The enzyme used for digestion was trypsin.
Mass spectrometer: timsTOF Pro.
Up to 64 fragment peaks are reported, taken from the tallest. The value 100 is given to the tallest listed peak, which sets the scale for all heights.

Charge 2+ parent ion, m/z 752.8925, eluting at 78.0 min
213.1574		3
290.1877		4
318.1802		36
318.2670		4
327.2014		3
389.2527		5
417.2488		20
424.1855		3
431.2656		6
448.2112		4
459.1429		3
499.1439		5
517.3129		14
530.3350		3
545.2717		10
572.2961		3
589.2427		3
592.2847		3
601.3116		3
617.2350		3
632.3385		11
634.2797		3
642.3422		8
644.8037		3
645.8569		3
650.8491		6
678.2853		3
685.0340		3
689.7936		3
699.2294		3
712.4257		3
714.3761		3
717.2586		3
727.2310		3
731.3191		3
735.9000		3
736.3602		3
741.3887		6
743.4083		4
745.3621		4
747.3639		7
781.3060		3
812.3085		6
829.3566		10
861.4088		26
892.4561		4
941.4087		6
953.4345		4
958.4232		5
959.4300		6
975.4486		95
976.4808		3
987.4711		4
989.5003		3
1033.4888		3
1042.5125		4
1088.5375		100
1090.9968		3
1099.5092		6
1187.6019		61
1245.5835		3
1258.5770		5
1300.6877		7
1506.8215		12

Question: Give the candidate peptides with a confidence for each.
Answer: GFIVINNDDWALK (0.99)

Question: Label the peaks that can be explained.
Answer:
m/z 517.3129: y4
m/z 632.3385: y5
m/z 747.3639: y6
m/z 861.4088: y7
m/z 975.4486: y8
m/z 1088.5375: y9
m/z 1187.6019: y10
m/z 1300.6877: y11
m/z 650.8491: y11^2
m/z 318.1802: b3
m/z 417.2488: b4
m/z 530.3350: b5
m/z 1245.5835: b11
m/z 958.4232: y8-NH3
m/z 741.3887: b7-NH3
m/z 290.1877: a3
m/z 389.2527: a4
m/z 213.1574: internal IV
m/z 327.2014: internal VIN
m/z 459.1429: internal NNDD
m/z 959.4300: y8-NH3 M+1